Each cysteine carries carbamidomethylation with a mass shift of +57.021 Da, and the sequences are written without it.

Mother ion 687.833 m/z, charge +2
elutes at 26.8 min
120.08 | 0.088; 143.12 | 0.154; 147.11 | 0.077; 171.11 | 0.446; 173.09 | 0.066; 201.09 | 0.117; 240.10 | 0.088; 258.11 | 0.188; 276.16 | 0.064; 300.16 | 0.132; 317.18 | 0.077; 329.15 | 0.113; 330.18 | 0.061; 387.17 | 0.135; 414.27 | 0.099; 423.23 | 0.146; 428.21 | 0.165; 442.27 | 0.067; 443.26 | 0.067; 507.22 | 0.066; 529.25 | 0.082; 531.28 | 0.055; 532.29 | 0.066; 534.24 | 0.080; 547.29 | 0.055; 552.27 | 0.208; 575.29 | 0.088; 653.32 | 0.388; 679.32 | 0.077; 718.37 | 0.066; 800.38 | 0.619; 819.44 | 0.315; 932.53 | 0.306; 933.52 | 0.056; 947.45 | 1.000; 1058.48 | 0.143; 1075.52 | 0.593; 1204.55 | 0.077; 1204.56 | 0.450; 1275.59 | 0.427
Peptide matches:
1. VAEQFFTEFEK: 99%
Modified residues: none | Calculated monoisotopic mass: 1373.6503 Da | Bond coverage: 10 of 10
Fragment annotation: y1 at 147.11 | y2 at 276.16 | y3 at 423.23 | y4 at 552.27 | y5 at 653.32 | y6 at 800.38 | y7 at 947.45 | y8 at 1075.52 | y9 at 1204.55 | y10 at 1275.59 | b2 at 171.11 | b3 at 300.16 | b4 at 428.21 | b5 at 575.29 | y8-NH3 at 1058.48 | y8-H2O²⁺ at 529.25 | a2 at 143.12 | parent-NH3²⁺ at 679.32 | internal AE-CO at 173.09 | internal AE at 201.09 | internal EQ-H2O at 240.10 | internal EQ at 258.11 | internal AEQ at 329.15

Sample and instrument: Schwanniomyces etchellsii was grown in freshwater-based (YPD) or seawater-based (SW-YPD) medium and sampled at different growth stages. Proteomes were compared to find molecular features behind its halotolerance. The proteins were cleaved with trypsin. The instrument used was TripleTOF 6600+.